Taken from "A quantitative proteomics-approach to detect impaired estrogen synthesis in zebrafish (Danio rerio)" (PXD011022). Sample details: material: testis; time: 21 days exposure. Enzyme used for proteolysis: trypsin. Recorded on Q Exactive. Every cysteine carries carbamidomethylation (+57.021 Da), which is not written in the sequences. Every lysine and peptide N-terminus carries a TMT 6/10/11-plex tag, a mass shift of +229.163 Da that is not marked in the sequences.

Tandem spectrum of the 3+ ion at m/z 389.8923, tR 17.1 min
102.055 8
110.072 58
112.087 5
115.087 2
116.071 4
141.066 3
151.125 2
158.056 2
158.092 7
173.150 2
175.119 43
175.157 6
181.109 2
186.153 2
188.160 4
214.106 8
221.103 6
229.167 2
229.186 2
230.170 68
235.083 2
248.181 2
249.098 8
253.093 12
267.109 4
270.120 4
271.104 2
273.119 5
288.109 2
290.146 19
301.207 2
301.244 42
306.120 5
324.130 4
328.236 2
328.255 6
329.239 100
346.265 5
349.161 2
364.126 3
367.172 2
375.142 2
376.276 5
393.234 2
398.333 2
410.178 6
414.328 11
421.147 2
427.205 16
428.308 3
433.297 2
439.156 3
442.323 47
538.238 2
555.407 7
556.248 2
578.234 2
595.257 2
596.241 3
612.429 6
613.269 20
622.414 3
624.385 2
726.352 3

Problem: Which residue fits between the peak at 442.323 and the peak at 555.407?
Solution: The match is leucine or isoleucine (L/I): gap 113.084, residue mass 113.084.

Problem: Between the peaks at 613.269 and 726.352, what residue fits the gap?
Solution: Between the peaks lies a gap of 113.083, matching leucine or isoleucine (L/I), for which the residue mass is 113.084.

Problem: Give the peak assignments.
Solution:
  102.06 imm(E)
  110.07 imm(H)
  112.09 imm(R-NH3)
  158.09 y(1)-NH3
  175.12 y(1)
  214.11 y(3)^2
  230.17 cleaved tag
  249.10 EH-H2O internal
  253.09 HD internal
  267.11 EH internal
  273.12 y(2)-NH3
  290.15 y(2)
  301.24 a(1)
  306.12 GEH-H2O internal
  324.13 GEH internal
  329.24 b(1)
  410.18 y(3)-NH3
  414.33 a(2)
  427.21 y(3)
  439.16 GEHD internal
  442.32 b(2)
  538.24 y(4)-H2O
  555.41 b(3)
  556.25 y(4)
  595.26 y(5)-H2O
  596.24 y(5)-NH3
  612.43 b(4)
  613.27 y(5)
  726.35 y(6)

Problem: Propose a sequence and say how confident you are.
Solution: VILGEHDR
Match confidence: 99%

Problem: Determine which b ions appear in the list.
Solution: b1, b2, b3 and b4.

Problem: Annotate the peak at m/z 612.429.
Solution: m/z 612.429 is due to b(4), that is, the first 4 residues (VILG), charge 1+.

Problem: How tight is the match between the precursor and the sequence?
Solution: The mass error is -5.1 ppm, as the calculated m/z is 389.8943.